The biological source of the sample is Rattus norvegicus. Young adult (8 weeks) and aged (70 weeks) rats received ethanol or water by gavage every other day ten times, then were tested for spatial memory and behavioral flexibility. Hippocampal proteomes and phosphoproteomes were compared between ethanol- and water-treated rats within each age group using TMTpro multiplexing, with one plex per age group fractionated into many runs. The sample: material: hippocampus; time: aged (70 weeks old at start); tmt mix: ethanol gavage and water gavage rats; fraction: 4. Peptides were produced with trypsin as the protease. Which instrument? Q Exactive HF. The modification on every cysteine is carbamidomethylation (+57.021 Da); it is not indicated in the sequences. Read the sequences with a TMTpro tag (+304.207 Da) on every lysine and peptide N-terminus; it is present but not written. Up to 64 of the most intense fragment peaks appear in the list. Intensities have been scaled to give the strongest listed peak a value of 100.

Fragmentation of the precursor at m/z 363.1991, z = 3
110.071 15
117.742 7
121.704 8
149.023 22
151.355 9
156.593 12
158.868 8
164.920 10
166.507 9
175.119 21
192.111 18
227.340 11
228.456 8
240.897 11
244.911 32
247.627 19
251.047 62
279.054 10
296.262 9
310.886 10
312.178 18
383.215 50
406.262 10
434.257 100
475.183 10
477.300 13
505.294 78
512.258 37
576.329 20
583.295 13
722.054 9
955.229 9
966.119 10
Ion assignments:
175.119: y1
312.178: y2
156.593: y2++
383.215: y3
192.111: y3++
512.258: y4
583.295: y5
434.257: b1
505.294: b2
576.329: b3
247.627: y4-H2O++
406.262: a1
477.300: a2
110.071: immonium H
Putative peptide: EAAEAHR (near certain)
Chemical formula: C39[13C]7H75N13[15N]2O15
Mass error: +1.1 ppm
Explained intensity: 61%
Bonds covered: 6 of 6
Stretches of unproven order: none